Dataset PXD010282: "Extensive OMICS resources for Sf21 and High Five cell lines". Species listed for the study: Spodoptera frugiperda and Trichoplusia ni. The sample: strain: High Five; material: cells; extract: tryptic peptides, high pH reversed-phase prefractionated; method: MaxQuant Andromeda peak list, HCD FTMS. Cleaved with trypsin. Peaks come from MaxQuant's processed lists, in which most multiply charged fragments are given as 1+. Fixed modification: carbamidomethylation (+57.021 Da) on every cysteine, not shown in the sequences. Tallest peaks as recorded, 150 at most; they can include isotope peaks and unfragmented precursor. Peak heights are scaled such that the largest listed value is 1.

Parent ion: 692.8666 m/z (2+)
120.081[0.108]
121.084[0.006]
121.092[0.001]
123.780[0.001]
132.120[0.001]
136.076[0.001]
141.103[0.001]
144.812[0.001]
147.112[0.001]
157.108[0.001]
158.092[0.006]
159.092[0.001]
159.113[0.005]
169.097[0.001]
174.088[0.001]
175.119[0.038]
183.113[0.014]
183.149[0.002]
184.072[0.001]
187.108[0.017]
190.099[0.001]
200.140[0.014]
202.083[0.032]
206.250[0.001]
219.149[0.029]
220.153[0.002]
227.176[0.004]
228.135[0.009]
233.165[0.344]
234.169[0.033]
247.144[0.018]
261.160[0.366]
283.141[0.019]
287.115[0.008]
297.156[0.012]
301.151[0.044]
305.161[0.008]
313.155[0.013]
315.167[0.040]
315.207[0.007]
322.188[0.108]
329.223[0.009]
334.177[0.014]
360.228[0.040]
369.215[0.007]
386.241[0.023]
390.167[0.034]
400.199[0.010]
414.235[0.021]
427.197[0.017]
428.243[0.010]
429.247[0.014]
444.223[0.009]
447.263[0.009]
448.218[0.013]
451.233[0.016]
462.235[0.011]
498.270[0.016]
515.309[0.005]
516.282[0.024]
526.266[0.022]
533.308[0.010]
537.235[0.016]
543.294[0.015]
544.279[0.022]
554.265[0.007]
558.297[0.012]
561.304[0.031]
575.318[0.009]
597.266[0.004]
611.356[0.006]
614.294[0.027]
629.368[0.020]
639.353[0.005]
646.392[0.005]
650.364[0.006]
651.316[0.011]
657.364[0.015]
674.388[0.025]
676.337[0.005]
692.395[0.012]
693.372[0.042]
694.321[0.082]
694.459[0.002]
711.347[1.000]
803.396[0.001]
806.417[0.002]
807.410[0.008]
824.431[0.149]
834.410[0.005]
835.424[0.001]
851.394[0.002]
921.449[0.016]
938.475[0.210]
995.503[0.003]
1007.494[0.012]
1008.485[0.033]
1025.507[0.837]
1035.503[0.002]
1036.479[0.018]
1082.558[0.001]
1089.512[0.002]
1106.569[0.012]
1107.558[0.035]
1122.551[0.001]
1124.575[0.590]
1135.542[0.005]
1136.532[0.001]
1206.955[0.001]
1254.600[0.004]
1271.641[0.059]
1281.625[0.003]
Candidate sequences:
- LFVSNIPYEFR: 0.99
Modifications: none
Molecular formula: C67H97N15O17
Calculated monoisotopic mass: 1383.7187 Da
Mass error: -0.0 ppm
Explained intensity: 90%
Cleavages seen: 10 of 10
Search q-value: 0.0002
Protein: Myelin expression factor 2 isoform X1 (LOC113503358, A0A7E5WK18)
Residues: 67-77
Observed mass: 1383.719 Da
What each peak is: 120.081 = Imm-F | 121.084 = Imm-F isotope | 136.076 = Imm-Y | 157.108 = y1-18 | 158.092 = y1-17 | 159.113 = internal VS-28 | 169.097 = internal VS-18 | 174.088 = internal SN-28 | 175.119 = y1 | 184.072 = internal SN-18 | 187.108 = internal VS | 200.140 = internal NI-28 | 202.083 = internal SN | 219.149 = internal FV-28 | 220.153 = internal FV-28 isotope | 228.135 = internal NI | 233.165 = a2 | 234.169 = a2 isotope | 247.144 = internal FV | 261.160 = b2 | 283.141 = internal VSN-18 | 297.156 = internal SNI-18 | 301.151 = internal VSN | 305.161 = y2-17 | 315.167 = internal SNI | 322.188 = y2 | 334.177 = internal FVS | 360.228 = b3 | 390.167 = internal PYE | 414.235 = internal VSNI | 429.247 = b4-18 | 447.263 = b4 | 448.218 = internal FVSN | 451.233 = y3 | 533.308 = a5 | 537.235 = internal PYEF | 543.294 = b5-18 | 544.279 = b5-17 | 561.304 = b5 | 597.266 = y4-17 | 614.294 = y4 | 646.392 = a6 | 657.364 = b6-17 | 674.388 = b6 | 711.347 = y5 | 806.417 = y6-18 | 807.410 = y6-17 | 824.431 = y6 | 921.449 = y7-17 | 938.475 = y7 | 1007.494 = y8-18 | 1008.485 = y8-17 | 1025.507 = y8 | 1106.569 = y9-18 | 1107.558 = y9-17 | 1124.575 = y9 | 1271.641 = y10